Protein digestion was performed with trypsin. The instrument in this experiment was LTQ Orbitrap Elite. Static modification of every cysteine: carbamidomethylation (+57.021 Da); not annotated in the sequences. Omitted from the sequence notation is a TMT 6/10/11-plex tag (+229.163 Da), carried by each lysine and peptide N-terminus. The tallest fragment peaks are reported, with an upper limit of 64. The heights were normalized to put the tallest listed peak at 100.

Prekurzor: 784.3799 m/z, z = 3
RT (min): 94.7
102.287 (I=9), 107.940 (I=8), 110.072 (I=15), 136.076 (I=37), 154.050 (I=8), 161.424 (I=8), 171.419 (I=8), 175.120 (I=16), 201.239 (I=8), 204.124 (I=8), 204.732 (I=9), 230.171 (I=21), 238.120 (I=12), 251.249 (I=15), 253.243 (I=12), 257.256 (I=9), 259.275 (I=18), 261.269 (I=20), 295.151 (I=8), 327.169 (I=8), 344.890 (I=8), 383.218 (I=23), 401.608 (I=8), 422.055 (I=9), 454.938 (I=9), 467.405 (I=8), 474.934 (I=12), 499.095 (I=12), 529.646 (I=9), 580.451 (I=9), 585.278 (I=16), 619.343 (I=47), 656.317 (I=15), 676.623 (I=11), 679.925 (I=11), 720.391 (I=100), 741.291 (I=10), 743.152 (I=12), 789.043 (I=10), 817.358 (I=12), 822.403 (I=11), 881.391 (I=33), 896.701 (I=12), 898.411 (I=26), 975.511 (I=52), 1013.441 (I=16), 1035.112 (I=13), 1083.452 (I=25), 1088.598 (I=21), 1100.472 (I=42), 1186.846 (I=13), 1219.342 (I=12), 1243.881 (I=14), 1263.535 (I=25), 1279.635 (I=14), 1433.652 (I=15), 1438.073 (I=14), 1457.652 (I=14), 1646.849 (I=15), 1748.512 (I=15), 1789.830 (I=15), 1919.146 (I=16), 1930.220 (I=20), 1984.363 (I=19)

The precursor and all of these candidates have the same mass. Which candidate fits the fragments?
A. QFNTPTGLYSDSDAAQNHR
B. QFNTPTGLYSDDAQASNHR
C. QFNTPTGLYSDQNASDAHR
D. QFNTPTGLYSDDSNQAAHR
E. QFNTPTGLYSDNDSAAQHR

C fits best. How many b and y ions match? 10 for A, 10 for B, 13 for C, 11 for D and 10 for E.

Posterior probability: 0.99
Matched peaks:
175.120 → y1
383.218 → y3
585.278 → y5
656.317 → y6
898.411 → y8
1013.441 → y9
1100.472 → y10
1263.535 → y11
1433.652 → y13
619.343 → b3
720.391 → b4
975.511 → b7
1088.598 → b8
295.151 → y2-17
881.391 → y8-17
1083.452 → y10-17
110.072 → immonium H
136.076 → immonium Y
230.171 → tag ion